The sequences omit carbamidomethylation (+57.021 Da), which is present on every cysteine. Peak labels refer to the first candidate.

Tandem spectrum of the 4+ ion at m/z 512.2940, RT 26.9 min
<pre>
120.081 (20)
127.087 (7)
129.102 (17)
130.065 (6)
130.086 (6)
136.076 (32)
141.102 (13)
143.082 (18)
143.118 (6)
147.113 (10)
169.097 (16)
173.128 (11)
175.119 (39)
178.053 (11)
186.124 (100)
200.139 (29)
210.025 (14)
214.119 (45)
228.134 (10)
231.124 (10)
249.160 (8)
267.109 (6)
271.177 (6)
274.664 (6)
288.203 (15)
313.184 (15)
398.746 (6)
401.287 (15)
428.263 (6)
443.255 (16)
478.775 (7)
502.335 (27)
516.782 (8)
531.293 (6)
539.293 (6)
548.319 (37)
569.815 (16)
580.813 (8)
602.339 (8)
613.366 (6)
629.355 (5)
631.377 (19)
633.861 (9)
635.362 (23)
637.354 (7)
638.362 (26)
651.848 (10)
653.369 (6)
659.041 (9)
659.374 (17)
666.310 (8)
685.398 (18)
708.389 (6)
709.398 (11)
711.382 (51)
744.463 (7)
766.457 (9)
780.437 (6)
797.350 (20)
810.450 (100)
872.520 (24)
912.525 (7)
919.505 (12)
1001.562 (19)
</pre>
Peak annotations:
  175.119 y1 +R
  288.203 y2 +L
  401.287 y3 +L
  502.335 y4 +T
  631.377 y5 +E
  744.463 y6 +L
  872.520 y8 +GA
  1001.562 y9 +E
  569.815 y10++ +H
  633.861 y11++ +K
  531.293 y14+++ +PLD
  602.339 y16+++ +GR
  635.362 y17+++ +V
  659.041 y18+++ +A
  143.082 b2 +AA
  780.437 b8
  651.848 b13++
  708.389 b14++ +L
  271.177 y2-NH3
  613.366 y5-H2O
  228.134 int AVG
  659.374 y18+++ isotope
Proposed sequence: AAVGRPLDKHEGALETLLR (99%)
Modifications: none
Elemental formula: C89H152N28O27
Monoisotopic mass: 2045.1382 Da
Share of listed intensity explained: 29%
Bond coverage: 14 of 18
Species: Homo sapiens
Neutral mass: 2045.147 Da
Order taken from the database: G4-R5, P6-D8, G12-A13

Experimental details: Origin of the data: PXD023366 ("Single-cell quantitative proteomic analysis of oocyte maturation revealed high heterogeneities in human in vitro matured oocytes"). The sample was prepared from Homo sapiens. Single oocytes lysed in RapiGest, reduced with DTT, alkylated with iodoacetamide, digested with trypsin, desalted on StageTips; label-free LC-MS/MS on a Q Exactive HF. Sample conditions: material: oocyte (single cell); time: metaphase II; treatment: in vivo maturation. Proteins were cut into peptides with trypsin. Tandem mass spectra were obtained on Q Exactive HF by means of HCD fragmentation.